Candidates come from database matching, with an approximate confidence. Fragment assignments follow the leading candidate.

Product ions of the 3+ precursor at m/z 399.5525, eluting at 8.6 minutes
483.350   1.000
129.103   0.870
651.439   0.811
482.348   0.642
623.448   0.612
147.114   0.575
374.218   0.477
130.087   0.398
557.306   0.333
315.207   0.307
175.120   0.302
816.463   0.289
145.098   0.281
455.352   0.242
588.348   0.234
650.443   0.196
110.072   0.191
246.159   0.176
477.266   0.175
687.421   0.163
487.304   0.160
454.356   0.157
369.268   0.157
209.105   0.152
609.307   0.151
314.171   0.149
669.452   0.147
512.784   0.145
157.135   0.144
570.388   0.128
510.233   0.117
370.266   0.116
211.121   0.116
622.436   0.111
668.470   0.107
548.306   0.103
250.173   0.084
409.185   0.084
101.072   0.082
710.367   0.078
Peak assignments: 175.120 [y1 +R]; 246.159 [y2 +A]; 374.218 [y3 +Q]; 487.304 [y4 +I]; 588.348 [y5 +T]; 687.421 [y6 +V]; 816.463 [y7 +E]; 477.266 [y8++ +H]; 512.784 [y9++ +A]; 548.306 [y10++ +A]; 510.233 [b5]; 609.307 [b6 +V]; 145.098 [a2]; 409.185 [int. AAHE]; 101.072 [immonium Q]; 110.072 [immonium H]
Potential peptides:
1. TAAHEVTIQAR 99%
Modifications: none
Formula: C50H85N17O17
Calculated mass: 1195.6309 Da
Mass error: +4.0 ppm
Bond coverage: 10 of 10
Neutral mass: 1195.636 Da
Stretches of unproven order: none

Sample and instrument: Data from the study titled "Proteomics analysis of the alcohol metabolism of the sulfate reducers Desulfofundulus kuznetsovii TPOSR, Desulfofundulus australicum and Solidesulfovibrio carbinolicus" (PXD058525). Sample conditions: material: cells; genotype: wild type; treatment: electron donor: ethanol; dose: 20 mM; medium: sulfate basal medium with cobalt and vitamin B12; time: mid-exponential phase. Digestion was done with trypsin. Recorded with HCD fragmentation (instrument: Orbitrap Exploris 480).